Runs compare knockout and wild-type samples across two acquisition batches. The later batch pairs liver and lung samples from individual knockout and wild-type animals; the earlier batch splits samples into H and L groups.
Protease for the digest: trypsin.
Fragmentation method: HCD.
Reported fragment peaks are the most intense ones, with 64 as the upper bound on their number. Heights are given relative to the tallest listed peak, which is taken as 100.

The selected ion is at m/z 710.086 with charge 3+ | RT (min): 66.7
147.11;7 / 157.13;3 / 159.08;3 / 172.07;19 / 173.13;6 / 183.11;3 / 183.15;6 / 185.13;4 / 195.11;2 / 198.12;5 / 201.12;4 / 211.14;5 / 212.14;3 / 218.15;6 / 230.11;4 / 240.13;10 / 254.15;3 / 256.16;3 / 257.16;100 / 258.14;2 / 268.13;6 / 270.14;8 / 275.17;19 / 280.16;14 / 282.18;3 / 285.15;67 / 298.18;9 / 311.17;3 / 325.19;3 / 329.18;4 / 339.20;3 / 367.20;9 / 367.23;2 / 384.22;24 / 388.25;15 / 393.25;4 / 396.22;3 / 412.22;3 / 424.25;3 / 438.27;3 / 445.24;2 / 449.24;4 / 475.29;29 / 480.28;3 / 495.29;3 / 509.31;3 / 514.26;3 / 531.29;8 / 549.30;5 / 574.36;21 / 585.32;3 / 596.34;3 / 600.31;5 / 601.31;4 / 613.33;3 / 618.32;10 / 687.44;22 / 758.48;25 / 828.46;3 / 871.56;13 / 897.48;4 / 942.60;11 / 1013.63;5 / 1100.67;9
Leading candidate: (cam)-NIVFSPLSISAALALVSLGAK
Probability correct: 0.80
Not ruled out: (cam)-NIVFSPLSISAALAIVSLGAK [0.05]; none of these [0.15]
Leucine and isoleucine cannot be told apart here.
Measured neutral mass: 2127.236 Da
Fragment ions, taking the likeliest candidate: 147.11 y1; 218.15 y2; 275.17 y3; 388.25 y4; 475.29 y5; 574.36 y6; 687.44 y7; 758.48 y8; 871.56 y9; 942.60 y10; 1013.63 y11; 1100.67 y12; 172.07 b1; 285.15 b2; 384.22 b3; 531.29 b4; 618.32 b5; 828.46 b7; 201.12 y2-NH3; 258.14 y3-NH3; 268.13 b2-NH3; 367.20 b3-NH3; 514.26 b4-NH3; 600.31 b5-H2O; 897.48 b8-H2O; 257.16 a2; 157.13 internal AL-CO; 159.08 internal SA; 183.15 internal PL-CO; 185.13 internal AL; 211.14 internal PL; 230.11 internal SAA; 256.16 internal AAL; 280.16 internal SPL-H2O; 298.18 internal SPL; 329.18 internal SLGA; 445.24 internal FSPL